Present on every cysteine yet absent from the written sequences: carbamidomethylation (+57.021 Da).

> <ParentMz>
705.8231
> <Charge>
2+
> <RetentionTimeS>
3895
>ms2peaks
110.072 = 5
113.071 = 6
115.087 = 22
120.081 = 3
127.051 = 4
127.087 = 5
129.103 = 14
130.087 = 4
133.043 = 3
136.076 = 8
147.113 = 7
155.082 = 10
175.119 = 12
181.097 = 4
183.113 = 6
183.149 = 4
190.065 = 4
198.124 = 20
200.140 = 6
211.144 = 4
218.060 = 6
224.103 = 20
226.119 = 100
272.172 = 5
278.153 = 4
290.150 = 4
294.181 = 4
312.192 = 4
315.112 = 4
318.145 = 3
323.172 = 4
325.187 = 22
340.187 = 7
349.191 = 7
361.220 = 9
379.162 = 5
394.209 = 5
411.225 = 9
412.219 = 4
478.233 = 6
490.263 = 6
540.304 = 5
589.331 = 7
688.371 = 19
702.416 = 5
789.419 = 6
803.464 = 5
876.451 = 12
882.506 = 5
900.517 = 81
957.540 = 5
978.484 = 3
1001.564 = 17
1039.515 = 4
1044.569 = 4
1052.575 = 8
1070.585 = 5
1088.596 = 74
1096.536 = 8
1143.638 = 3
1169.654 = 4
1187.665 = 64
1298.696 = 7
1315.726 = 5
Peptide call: CGPGYSTPLEAMK, very likely, 90%
Mods: only the fixed ones | Calculated monoisotopic mass: 1409.6319 Da | Share of listed intensity explained: 16% | Species: Mus musculus | Neutral mass: 1409.632 Da | Stretches of unproven order: C1-G2, P8-L9
Peak identities:
129.10 → y1-H2O
130.09 → y1-NH3
133.04 → a1
136.08 → Imm-Y
147.11 → y1
190.07 → a2
218.06 → b2
278.15 → y2
315.11 → b3
349.19 → y3
478.23 → y4
688.37 → y6
789.42 → y7
876.45 → y8
1039.52 → y9
1096.54 → y10

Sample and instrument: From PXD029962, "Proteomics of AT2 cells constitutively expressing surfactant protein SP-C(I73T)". The analysed material came from Mus musculus. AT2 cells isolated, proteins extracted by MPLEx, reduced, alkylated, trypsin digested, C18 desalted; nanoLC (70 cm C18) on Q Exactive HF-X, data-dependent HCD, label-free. Protein cleavage by trypsin. Fragmentation type: HCD.